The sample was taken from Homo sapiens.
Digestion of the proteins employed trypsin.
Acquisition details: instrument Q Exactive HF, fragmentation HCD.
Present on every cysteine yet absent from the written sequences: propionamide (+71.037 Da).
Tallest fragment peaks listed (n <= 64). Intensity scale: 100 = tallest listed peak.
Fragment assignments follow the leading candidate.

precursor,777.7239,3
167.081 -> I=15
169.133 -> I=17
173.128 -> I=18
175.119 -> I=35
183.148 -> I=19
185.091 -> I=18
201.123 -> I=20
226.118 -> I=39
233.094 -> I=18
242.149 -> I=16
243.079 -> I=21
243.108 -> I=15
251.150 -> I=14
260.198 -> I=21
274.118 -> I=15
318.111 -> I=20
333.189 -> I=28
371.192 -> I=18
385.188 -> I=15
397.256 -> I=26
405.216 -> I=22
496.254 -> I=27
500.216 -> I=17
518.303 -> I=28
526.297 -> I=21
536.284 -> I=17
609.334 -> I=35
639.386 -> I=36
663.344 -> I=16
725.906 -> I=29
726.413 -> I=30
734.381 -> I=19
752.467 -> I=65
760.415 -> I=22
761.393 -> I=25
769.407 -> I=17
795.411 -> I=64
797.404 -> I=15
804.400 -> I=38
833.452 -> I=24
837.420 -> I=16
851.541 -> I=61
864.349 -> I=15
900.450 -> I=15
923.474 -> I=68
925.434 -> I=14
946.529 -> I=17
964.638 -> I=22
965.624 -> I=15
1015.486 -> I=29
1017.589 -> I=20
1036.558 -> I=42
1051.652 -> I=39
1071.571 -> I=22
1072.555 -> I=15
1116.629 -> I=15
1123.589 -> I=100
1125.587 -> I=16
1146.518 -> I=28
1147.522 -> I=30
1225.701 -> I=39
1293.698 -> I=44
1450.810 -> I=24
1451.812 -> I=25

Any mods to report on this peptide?
No, there is none to report.

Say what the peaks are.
{"y2": 260.198, "y3": 397.256, "y4": 526.297, "y5": 639.386, "y6": 752.467, "y7": 851.541, "y9": 1051.652, "y10": 1225.701, "y12": 1450.810, "y12++": 725.906, "b2": 274.118, "y13-H2O++": 760.415, "b7-NH3": 864.349, "y12++ isotope": 726.413, "y12 isotope": 1451.812}

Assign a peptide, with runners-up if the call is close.
1. WSMQNFSPQCSIVLLEHLK, 99%